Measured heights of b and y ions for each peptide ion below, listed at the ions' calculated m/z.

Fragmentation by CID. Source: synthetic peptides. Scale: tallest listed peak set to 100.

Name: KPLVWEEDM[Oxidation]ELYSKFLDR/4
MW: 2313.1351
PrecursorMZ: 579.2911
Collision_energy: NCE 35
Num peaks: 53
170.123 1 b3^2+
175.119 2 y1
202.119 1 y3^2+
226.155 6 b2
226.803 3 y5^3+
275.653 2 y4^2+
290.146 3 y2
310.168 5 y7^3+
312.697 13 b5^2+
339.239 7 b3
339.700 7 y5^2+
347.862 1 y8^3+
377.218 13 b6^2+
383.216 8 y6^2+
403.230 6 y3
438.307 52 b4
441.740 21 b7^2+
464.748 30 y7^2+
499.253 15 b8^2+
521.245 42 y12^3+
521.290 42 y8^2+
550.298 18 y4
588.955 4 b14^3+
624.387 30 b5
626.286 64 y14^3+
637.292 6 b10^2+
659.308 42 y15^3+
659.329 42 y10^2+
675.673 4 b16^3+
678.393 3 y5
693.834 5 b11^2+
697.003 8 y16^3+
714.015 3 b17^3+
716.842 96 y11^2+
729.354 11 y17^3+
753.429 26 b6
781.364 100 y12^2+
818.882 6 b13^2+
845.885 24 y13^2+
882.472 9 b7
882.929 9 b14^2+
928.489 1 y7
938.925 2 y14^2+
956.464 2 b15^2+
988.459 2 y15^2+
997.499 2 b8
1013.006 1 b16^2+
1045.001 1 y16^2+
1070.519 1 b17^2+
1093.527 1 y17^2+
1144.534 1 b9
1273.577 1 b10
1386.661 1 b11

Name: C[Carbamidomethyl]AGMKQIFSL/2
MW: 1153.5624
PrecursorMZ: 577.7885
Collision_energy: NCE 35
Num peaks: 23
219.134 42 y2
232.075 9 b2
289.096 8 b3
366.202 25 y3
368.224 1 y6^2+
395.191 2 b7^2+
420.137 11 b4
433.744 2 y7^2+
462.255 1 y8^2+
468.725 17 b8^2+
479.286 4 y4
497.773 1 y9^2+
512.241 100 b9^2+
548.232 6 b5
607.345 4 y5
676.291 6 b6
735.440 17 y6
789.375 63 b7
866.480 5 y7
923.502 24 y8
936.443 100 b8
994.539 1 y9
1023.475 9 b9

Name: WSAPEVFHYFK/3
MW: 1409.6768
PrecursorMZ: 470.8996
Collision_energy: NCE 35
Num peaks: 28
147.113 2 y1
229.126 6 y3^2+
274.119 7 b2
294.181 2 y2
297.655 4 y4^2+
345.156 1 b3
371.190 14 y5^2+
420.724 14 y6^2+
442.208 1 b4
457.245 7 y3
477.727 1 b8^2+
485.245 3 y7^2+
533.771 59 y8^2+
559.259 1 b9^2+
569.290 100 y9^2+
571.251 2 b5
594.303 9 y4
612.806 87 y10^2+
632.793 32 b10^2+
670.320 1 b6
741.372 9 y5
817.388 1 b7
840.440 3 y6
954.447 1 b8
969.483 1 y7
1066.536 1 y8
1117.510 1 b9
1137.573 1 y9